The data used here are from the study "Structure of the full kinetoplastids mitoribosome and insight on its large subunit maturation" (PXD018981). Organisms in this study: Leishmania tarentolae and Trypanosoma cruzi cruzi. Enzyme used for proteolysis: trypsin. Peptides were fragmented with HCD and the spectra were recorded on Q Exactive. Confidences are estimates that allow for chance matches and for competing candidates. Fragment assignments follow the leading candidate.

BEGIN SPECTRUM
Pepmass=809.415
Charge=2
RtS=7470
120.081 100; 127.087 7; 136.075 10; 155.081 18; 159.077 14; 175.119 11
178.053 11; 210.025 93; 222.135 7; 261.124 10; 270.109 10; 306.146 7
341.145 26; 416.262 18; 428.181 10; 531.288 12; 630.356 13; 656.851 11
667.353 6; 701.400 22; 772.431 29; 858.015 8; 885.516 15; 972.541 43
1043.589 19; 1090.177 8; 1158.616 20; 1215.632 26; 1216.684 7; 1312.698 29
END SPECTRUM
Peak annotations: 175.119 [y1]; 416.262 [y3]; 531.288 [y4]; 630.356 [y5]; 701.400 [y6]; 772.431 [y7]; 885.516 [y8]; 972.541 [y9]; 1043.589 [y10]; 1158.616 [y11]; 1215.632 [y12]; 1312.698 [y13]; 656.851 [y13^2+]; 159.077 [b2]; 306.146 [b3]; 127.087 [internal-PG-28]; 155.081 [internal-PG]; 270.109 [internal-PGN(deam)]; 341.145 [internal-PGN(deam)A]; 428.181 [internal-PGN(deam)AS]; 120.081 [immonium F]
First choice: SAFPGN(deam)ASLAAVDQLR 99%
Matched intensity: 74%
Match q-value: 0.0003
Protein's organism: Leishmania tarentolae
Neutral mass: 1616.815 Da